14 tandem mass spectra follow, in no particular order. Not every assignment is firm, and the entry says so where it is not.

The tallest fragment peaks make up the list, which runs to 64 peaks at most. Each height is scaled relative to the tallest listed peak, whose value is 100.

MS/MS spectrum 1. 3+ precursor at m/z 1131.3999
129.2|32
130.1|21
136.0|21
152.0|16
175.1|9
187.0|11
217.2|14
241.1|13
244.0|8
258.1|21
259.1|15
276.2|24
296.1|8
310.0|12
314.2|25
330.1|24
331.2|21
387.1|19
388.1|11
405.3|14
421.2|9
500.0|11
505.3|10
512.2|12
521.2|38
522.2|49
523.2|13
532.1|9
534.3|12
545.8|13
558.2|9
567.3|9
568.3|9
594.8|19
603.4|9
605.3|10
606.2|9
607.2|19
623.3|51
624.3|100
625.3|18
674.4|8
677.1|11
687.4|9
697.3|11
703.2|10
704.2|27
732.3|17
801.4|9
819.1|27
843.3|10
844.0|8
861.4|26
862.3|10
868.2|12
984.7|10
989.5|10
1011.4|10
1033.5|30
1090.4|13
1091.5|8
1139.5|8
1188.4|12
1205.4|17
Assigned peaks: none made
First choice: no confident match
Measured neutral mass: 3391.178 Da

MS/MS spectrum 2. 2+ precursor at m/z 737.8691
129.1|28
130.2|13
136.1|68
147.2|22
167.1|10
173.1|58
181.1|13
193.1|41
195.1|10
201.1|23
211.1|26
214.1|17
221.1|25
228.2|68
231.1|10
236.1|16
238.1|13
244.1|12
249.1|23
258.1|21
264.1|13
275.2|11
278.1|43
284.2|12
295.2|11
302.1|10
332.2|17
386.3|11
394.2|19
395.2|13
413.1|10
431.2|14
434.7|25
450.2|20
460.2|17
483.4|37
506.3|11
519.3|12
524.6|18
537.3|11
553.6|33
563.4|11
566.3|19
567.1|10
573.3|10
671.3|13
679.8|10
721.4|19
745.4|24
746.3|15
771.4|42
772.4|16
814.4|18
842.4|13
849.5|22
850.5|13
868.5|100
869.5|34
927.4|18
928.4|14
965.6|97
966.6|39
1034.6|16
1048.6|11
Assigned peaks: none made
First choice: unidentified
Measured neutral mass: 1473.724 Da

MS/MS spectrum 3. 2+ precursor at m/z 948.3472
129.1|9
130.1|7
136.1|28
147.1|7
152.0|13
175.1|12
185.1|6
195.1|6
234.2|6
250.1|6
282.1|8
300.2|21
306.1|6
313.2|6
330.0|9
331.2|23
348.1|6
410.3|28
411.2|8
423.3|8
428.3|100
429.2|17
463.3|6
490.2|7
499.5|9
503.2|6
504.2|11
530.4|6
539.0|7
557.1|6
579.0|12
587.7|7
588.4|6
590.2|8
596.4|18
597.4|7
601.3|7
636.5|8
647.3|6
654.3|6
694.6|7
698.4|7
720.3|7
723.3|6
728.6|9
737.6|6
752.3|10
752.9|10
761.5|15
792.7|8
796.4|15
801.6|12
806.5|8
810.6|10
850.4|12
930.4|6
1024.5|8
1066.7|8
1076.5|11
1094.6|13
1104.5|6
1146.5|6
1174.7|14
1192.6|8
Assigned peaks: none made
First choice: unidentified
Measured neutral mass: 1894.680 Da

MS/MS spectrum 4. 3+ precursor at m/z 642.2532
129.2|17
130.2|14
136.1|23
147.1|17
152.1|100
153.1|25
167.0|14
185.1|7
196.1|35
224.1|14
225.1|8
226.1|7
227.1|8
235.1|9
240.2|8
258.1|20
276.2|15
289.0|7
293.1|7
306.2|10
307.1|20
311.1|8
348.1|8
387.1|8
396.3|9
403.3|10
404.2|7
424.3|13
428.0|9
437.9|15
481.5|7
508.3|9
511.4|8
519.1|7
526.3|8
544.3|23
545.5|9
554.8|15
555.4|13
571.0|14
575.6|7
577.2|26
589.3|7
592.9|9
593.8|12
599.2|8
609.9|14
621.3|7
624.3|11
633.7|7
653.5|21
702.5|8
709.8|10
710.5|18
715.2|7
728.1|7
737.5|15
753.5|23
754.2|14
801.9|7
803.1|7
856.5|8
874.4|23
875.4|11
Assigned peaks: 147.1 -> y1, 276.2 -> y2, 737.5 -> y7, 874.4 -> y8, 437.9 -> y8^2, 554.8 -> y10^2, 702.5 -> y13^2, 526.3 -> b10^2, 593.8 -> b17^3, 129.2 -> y1-H2O, 258.1 -> y2-H2O, 856.5 -> y8-H2O, 653.5 -> y13-H3PO4^2, 753.5 -> y15-H3PO4^2, 801.9 -> y16-H3PO4^2, 224.1 -> b3-H3PO4, 311.1 -> b4-H3PO4, 424.3 -> b5-H3PO4, 481.5 -> b6-H3PO4, 609.9 -> prec-H3PO4^3, 875.4 -> y8 13C
First choice: GS(ph)PSLGAS(ph)PHHSSTGEEK (85%) / GSPS(ph)LGAS(ph)PHHSSTGEEK (15%)
Mods: phosphorylation on S2 and phosphorylation on S8
Mass error: -1.2 ppm
Organism: Mus musculus
Measured neutral mass: 1923.738 Da
Order not shown by the fragments: G1-L5, G6-S8, P9-H10, S12-E16

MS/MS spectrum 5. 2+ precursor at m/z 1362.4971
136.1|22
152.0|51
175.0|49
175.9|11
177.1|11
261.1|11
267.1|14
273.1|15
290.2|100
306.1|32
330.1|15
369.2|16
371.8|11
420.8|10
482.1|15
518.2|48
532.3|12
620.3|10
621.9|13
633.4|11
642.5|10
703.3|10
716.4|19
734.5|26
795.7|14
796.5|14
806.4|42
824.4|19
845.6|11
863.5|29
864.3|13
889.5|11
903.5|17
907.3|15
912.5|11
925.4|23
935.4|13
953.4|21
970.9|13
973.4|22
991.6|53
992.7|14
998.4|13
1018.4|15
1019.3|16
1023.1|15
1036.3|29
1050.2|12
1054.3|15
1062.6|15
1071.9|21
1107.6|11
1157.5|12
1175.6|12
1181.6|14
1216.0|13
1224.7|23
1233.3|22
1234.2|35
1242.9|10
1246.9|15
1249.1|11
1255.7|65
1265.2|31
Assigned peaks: 175.0 -> y1, 290.2 -> y2, 518.2 -> y4, 633.4 -> y5, 734.5 -> y6, 863.5 -> y7, 991.6 -> y8, 824.4 -> b9, 953.4 -> b10, 716.4 -> y6-H2O, 1175.6 -> y10-H3PO4, 1249.1 -> y23-H3PO4^2, 369.2 -> b4-H2O, 806.4 -> b9-H2O, 935.4 -> b10-H2O, 925.4 -> a10, 864.3 -> y7 13C, 992.7 -> y8 13C
First choice: EGEAAGGDHETES(ph)TS(ph)DKETDIDDR (25%) / EGEAAGGDHETES(ph)T(ph)SDKETDIDDR (20%) / EGEAAGGDHETEST(ph)S(ph)DKETDIDDR (15%) / EGEAAGGDHET(ph)ESTS(ph)DKETDIDDR (15%)
Measured neutral mass: 2722.980 Da

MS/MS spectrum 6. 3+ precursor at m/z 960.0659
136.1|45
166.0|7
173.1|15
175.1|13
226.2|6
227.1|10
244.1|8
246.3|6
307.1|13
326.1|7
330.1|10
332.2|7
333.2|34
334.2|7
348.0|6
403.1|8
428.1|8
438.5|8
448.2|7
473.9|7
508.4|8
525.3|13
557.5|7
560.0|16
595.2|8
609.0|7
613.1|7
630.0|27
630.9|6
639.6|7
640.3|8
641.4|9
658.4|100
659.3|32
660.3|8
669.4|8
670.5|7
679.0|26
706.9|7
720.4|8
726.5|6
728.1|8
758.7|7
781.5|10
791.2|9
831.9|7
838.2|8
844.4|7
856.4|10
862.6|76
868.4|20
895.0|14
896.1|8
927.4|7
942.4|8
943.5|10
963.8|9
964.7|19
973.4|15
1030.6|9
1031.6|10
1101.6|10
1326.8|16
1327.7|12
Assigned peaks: 175.1 -> y1, 246.3 -> y2, 333.2 -> y3, 448.2 -> y4, 658.4 -> y6, 943.5 -> y9, 1030.6 -> y10, 1101.6 -> y11, 1326.8 -> y14, 791.2 -> y22^3, 173.1 -> b2, 244.1 -> b3, 640.3 -> y6-H2O, 641.4 -> y6-NH3, 868.4 -> y8-H2O, 226.2 -> b3-H2O, 227.1 -> b3-NH3, 525.3 -> b10-H3PO4^2, 609.0 -> b11-H3PO4^2, 659.3 -> y6 13C, 1327.7 -> y14 13C
First choice: TAAPS(ph)PDRRDS(ph)AS(ph)PGAASGLDPLDSAR (95%)
Mods: phosphorylation on S5, phosphorylation on S11 and phosphorylation on S13
Mass error: +0.9 ppm
Organism: Mus musculus
Measured neutral mass: 2877.176 Da
Order not shown by the fragments: T1-A2, P4-S5, P6-S13, P14-A16, G19-D21, P22-L23

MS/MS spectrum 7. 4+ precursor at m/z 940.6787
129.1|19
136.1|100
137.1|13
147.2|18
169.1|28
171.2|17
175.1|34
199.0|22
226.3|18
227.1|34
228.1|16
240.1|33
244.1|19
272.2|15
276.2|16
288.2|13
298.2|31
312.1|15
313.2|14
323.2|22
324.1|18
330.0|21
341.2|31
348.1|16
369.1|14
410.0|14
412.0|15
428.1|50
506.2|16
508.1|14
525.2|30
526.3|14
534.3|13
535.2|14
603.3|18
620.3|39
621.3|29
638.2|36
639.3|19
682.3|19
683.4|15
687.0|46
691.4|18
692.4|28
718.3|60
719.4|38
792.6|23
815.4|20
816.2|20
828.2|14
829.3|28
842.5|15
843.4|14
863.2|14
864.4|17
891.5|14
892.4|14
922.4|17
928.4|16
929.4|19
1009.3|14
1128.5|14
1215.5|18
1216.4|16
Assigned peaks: none made
First choice: no reliable match
Measured neutral mass: 3758.686 Da

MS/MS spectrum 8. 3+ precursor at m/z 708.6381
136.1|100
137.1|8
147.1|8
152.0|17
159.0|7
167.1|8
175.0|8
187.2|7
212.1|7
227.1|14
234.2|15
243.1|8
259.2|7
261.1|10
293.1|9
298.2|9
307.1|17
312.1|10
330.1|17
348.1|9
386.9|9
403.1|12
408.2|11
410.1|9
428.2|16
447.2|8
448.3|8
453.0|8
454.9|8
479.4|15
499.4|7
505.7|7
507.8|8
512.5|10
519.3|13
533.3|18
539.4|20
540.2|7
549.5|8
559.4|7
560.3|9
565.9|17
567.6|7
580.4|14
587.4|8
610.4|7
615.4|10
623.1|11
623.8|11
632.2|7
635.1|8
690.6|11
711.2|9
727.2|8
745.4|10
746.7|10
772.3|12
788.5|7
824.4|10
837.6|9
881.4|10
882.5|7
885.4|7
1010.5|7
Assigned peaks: none made
First choice: no confident match
Measured neutral mass: 2122.892 Da

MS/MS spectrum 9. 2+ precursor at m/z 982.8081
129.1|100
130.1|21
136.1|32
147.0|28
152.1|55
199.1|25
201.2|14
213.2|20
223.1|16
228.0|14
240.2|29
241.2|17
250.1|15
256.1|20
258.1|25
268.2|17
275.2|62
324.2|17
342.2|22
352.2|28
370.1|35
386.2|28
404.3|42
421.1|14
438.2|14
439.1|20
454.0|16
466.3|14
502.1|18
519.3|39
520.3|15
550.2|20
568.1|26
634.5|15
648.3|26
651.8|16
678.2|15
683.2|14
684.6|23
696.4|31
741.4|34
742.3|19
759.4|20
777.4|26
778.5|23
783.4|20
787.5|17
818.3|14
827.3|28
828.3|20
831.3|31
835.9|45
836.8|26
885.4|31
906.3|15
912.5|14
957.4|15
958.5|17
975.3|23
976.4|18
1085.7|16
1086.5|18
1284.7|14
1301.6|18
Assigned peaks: 147.0 -> y1, 275.2 -> y2, 404.3 -> y3, 519.3 -> y4, 648.3 -> y5, 777.4 -> y6, 906.3 -> y7, 129.1 -> y1-H2O, 258.1 -> y2-NH3, 386.2 -> y3-H2O, 759.4 -> y6-H2O, 975.3 -> y8-H3PO4, 370.1 -> b5-H3PO4, 520.3 -> y4 13C, 976.4 -> y8-H3PO4 13C
First choice: GGGS(ph)ES(ph)EQS(ph)EEEDEKK (99%)
Mods: phosphorylation on S4, phosphorylation on S6 and phosphorylation on S9
Mass error: +0.3 ppm
Organism: Mus musculus
Measured neutral mass: 1963.602 Da
Order not shown by the fragments: G1-S9

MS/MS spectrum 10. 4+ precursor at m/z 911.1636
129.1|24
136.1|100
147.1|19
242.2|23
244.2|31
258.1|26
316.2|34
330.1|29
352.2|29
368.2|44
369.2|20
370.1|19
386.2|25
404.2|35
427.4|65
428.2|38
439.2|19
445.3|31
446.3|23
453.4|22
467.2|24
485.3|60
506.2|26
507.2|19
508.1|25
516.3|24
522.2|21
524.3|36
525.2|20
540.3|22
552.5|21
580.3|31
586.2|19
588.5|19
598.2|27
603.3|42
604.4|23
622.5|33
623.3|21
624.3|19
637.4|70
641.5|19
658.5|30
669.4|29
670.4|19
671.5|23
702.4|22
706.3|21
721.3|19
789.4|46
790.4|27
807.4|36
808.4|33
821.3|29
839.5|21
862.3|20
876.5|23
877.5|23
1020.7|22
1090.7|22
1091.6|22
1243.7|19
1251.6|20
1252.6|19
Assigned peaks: 147.1 -> y1, 445.3 -> y4, 516.3 -> y5, 603.3 -> y6, 702.4 -> y7, 789.4 -> y8, 876.5 -> y9, 1020.7 -> y11, 671.5 -> y14^2, 352.2 -> b3, 524.3 -> b5, 637.4 -> b6, 1251.6 -> b13, 129.1 -> y1-H2O, 258.1 -> y2-NH3, 1243.7 -> y14-H3PO4, 506.2 -> b5-H2O, 706.3 -> b7-H2O, 807.4 -> b8-H2O, 1090.7 -> y23-H3PO4^2 or y22^2, 790.4 -> y8 13C, 1252.6 -> b13 13C
First choice: DVHTALSTPGSGQLPGTNDLAST(ph)PGS(ph)GSSSVSAGLQK (15%) / DVHTALST(ph)PGSGQLPGTNDLASTPGS(ph)GSSSVSAGLQK (15%) / DVHTALSTPGSGQLPGTNDLAS(ph)TPGS(ph)GSSSVSAGLQK (5%) / DVHTALS(ph)TPGSGQLPGTNDLASTPGS(ph)GSSSVSAGLQK (5%)
Measured neutral mass: 3640.625 Da

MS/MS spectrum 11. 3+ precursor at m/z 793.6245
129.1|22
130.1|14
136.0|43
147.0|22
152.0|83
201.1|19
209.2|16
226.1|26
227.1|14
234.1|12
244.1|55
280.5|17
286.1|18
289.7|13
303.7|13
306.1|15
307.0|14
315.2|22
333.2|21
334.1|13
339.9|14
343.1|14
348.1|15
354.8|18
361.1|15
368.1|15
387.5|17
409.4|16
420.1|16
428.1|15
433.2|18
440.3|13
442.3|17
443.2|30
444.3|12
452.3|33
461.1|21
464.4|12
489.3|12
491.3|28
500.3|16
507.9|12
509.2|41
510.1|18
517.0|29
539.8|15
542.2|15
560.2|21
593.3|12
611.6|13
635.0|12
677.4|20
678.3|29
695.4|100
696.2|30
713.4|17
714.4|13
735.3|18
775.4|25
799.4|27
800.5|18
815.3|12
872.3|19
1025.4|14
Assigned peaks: 147.0 -> y1, 244.1 -> y2, 315.2 -> y3, 452.3 -> y4, 678.3 -> y6, 286.1 -> b2, 343.1 -> b3, 489.3 -> b9^2, 129.1 -> y1-H2O, 226.1 -> y2-H2O, 509.2 -> b5-H3PO4, 303.7 -> b6-H3PO4^2, 735.3 -> b7-H3PO4, 815.3 -> b7-H2O, 368.1 -> b7-H3PO4^2, 872.3 -> b8-H2O, 440.3 -> b9-H3PO4^2 or b4, 510.1 -> b5-H3PO4 13C
First choice: ERGPS(ph)PEGSSSSES(ph)S(ph)PEHAPK (15%) / ERGPS(ph)PEGSS(ph)SSESS(ph)PEHAPK (15%) / ERGPS(ph)PEGSSSS(ph)ESS(ph)PEHAPK (15%) / ERGPS(ph)PEGSSS(ph)SESS(ph)PEHAPK (10%)
Measured neutral mass: 2377.852 Da

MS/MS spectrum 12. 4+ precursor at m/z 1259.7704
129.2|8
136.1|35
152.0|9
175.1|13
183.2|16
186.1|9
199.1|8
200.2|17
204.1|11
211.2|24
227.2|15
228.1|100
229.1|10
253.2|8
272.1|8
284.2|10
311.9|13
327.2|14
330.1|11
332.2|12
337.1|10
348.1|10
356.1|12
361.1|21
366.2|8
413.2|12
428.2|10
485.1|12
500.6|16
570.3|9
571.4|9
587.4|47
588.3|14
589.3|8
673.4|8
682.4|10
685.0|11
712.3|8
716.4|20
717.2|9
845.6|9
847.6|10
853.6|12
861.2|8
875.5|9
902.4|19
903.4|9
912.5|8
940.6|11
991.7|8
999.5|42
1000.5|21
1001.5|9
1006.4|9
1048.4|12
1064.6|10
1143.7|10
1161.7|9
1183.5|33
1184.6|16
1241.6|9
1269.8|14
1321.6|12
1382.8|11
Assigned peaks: none made
First choice: unknown
Measured neutral mass: 5035.052 Da

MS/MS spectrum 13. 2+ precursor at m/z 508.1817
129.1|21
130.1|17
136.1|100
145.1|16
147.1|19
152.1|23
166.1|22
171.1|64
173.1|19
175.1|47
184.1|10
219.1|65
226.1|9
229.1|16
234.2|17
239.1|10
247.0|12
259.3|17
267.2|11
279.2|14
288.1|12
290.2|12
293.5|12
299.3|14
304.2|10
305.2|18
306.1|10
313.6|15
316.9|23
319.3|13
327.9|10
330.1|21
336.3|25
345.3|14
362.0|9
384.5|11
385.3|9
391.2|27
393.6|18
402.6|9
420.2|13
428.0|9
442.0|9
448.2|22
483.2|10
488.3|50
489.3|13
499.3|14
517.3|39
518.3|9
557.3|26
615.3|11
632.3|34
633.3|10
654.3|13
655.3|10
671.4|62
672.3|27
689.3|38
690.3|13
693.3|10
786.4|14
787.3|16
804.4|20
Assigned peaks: 175.1 -> y1, 290.2 -> y2, 391.2 -> y3, 488.3 -> y4, 247.0 -> b2, 557.3 -> y5-H3PO4, 671.4 -> y6-H3PO4, 229.1 -> b2-H2O, 219.1 -> a2, 499.3 -> prec-H2O^2, 489.3 -> y4 13C, 672.3 -> y6-H3PO4 13C
First choice: DMNS(ph)PTDR (99%)
Mods: phosphorylation on S4
Mass error: +1.1 ppm
Organism: Mus musculus
Measured neutral mass: 1014.349 Da
Order not shown by the fragments: D1-M2, N3-S4

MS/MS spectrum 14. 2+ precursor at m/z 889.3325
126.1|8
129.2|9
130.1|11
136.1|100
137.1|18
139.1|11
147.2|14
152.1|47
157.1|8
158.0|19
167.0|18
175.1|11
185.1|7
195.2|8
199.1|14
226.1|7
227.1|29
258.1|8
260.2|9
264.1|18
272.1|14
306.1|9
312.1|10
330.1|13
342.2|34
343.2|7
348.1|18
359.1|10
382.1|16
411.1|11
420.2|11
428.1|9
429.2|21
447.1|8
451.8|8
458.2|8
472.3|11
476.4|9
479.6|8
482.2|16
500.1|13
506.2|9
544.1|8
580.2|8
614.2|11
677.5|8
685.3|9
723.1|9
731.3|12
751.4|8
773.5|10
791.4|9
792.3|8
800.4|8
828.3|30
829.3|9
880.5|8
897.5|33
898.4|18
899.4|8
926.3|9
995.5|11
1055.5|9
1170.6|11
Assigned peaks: none made
First choice: unassigned
Measured neutral mass: 1776.650 Da

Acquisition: Source species: Mus musculus. Instrument of acquisition: Orbitrap Fusion Lumos. Expect fragment mass errors of up to 0.5 m/z.